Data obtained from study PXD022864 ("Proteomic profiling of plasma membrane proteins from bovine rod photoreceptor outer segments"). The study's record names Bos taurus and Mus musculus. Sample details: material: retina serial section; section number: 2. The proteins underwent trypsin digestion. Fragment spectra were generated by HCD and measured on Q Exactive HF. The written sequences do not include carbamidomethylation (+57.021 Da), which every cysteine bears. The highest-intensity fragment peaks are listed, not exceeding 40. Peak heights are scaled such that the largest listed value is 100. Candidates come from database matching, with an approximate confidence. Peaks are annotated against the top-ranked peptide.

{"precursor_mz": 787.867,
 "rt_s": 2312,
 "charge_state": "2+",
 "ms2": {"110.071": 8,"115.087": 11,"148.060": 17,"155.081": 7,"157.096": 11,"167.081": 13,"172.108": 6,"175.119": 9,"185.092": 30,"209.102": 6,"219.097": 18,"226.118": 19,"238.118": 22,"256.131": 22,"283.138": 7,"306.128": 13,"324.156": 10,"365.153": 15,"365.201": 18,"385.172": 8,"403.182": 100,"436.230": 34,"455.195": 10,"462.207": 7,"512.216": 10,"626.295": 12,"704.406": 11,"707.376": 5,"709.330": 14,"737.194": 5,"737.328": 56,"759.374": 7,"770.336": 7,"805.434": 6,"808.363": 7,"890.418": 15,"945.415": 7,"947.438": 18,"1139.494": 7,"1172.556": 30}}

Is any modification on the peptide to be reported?
No modifications to list.

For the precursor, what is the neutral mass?
Result 1573.719 Da; calc: (m/z − 1.00728) × 2.

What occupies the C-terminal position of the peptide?
Glutamate, written E.

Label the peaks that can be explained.
Imm-H	110.07
y1	148.06
internal-GP	155.08
internal-PS-CO	157.10
internal-PS-H2O	167.08
internal-PS	185.09
internal-HA	209.10
y2	219.10
internal-PQ	226.12
internal-PSA-H2O	238.12
internal-PSA	256.13
internal-GPQ	283.14
y3	306.13
internal-PPE	324.16
y4-H2O	385.17
y4	403.18
b4	436.23
internal-PPEM	455.20
internal-PPEMG	512.22
b12-H2O++	626.30
b7	759.37
b8	890.42
b9	947.44
y11	1139.49
b11	1172.56

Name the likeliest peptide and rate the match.
VQHAPPEMGPQPSAE
Est. probability: 99%
Could also be: none in contention